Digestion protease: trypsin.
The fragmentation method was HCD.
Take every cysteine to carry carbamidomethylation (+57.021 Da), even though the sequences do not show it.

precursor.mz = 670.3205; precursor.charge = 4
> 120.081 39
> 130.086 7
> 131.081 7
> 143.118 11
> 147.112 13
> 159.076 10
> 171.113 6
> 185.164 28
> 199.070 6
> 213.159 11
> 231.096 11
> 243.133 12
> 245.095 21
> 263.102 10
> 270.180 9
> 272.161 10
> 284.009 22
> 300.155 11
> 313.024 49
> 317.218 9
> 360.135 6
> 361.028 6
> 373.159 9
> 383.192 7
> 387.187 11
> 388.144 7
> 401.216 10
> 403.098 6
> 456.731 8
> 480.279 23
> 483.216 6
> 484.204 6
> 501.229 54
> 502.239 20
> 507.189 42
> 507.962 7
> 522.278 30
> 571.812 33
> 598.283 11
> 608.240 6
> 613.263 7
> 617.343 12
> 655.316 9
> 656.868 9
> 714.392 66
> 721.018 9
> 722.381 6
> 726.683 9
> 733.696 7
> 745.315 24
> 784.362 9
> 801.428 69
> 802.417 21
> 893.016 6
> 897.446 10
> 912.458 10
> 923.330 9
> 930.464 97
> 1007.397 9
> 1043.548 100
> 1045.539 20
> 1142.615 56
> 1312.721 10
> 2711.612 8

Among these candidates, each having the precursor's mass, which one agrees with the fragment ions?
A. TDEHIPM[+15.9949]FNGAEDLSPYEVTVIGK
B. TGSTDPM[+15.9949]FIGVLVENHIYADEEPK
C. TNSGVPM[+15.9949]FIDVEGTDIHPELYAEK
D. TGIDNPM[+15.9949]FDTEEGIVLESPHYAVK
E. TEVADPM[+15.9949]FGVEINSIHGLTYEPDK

Choice D (TGIDNPM[+15.9949]FDTEEGIVLESPHYAVK).

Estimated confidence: 99%
Fragment matches: 120.081: imm. F, 130.086: y1-NH3, 131.081: a2, 143.118: GI-CO internal, 147.112: y1, 159.076: b2, 171.113: GI internal, 185.164: IV-CO internal, 213.159: IV internal, 231.096: TE internal, 243.133: LE internal, 245.095: PM[+15.9949] internal, 263.102: FD internal, 270.180: GIV internal, 272.161: b3, 300.155: EGI internal, 317.218: y3, 387.187: b4, 401.216: y7++, 456.731: y8-H2O++, 480.279: y4, 483.216: b5-H2O, 484.204: b5-NH3, 501.229: b5, 507.189: PM[+15.9949]FD internal, 522.278: y9++, 571.812: y10++, 598.283: b6, 608.240: PM[+15.9949]FDT internal, 617.343: y5, 656.868: y12++, 714.392: y6, 726.683: y19+++, 745.315: b7, 801.428: y7, 912.458: y8-H2O, 930.464: y8, 1043.548: y9, 1142.615: y10, 1312.721: y12